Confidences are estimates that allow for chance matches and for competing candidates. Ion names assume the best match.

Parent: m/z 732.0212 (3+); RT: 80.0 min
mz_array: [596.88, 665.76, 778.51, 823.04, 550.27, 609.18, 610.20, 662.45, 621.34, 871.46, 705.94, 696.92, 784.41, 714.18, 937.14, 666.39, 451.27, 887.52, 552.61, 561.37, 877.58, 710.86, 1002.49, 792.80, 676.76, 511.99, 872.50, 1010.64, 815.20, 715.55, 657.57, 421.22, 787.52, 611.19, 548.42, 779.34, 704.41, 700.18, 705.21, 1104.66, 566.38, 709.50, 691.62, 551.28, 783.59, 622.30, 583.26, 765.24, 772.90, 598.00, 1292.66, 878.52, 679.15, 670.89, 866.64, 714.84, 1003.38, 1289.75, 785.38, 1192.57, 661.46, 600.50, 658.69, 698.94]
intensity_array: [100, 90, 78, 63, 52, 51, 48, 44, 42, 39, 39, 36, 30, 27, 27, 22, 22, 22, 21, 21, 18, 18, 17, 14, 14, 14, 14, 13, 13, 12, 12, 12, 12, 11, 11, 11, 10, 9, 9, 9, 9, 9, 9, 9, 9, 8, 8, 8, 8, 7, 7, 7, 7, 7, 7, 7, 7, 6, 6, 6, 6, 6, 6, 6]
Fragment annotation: y3 (421.22) | y4 (550.27) | y4 13C (551.28) | b8++ (561.37) | b9++ (596.88) | y5 (621.34) | y5 13C (622.30) | b10++ (662.45) | b11-H2O++ (696.92) | b11++ (705.94) | b12-H2O++ (778.51) | y6 (784.41) | y6 13C (785.38) | b12++ (787.52) | y14++ (792.80) | b13++ (823.04) | y15++ (866.64) | y7 (871.46) | y7 13C (872.50) | b6 (877.58) | b14++ (887.52) | b15++ (937.14) | y8 (1002.49) | y8 13C (1003.38) | b16++ (1010.64) | b9 (1192.57)
Putative peptide: (tmtpro)-SAFPGIDEAMSYAEVM(ox)R
Reliability: 99%
Precursor mass error: +0.5 ppm
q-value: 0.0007
Protein match: ATPase GET3 (GET3, O43681)
Protein positions: 137-153
Residues whose order the peaks leave open: S1-A2, P4-I6, D7-E8

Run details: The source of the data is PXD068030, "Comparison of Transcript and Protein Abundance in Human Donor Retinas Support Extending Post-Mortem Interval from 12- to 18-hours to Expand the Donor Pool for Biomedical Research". The sample was taken from Homo sapiens. The sample: material: retina (macular punch inferior to fovea); mixed in multiplex: post-mortem interval 12 h and 18 h, 7 donors; fraction: high pH fraction 24% acetonitrile. Protease for the digest: trypsin. Acquired on Orbitrap Eclipse with CID. Low-resolution MS/MS; allow 0.5 m/z on fragment masses.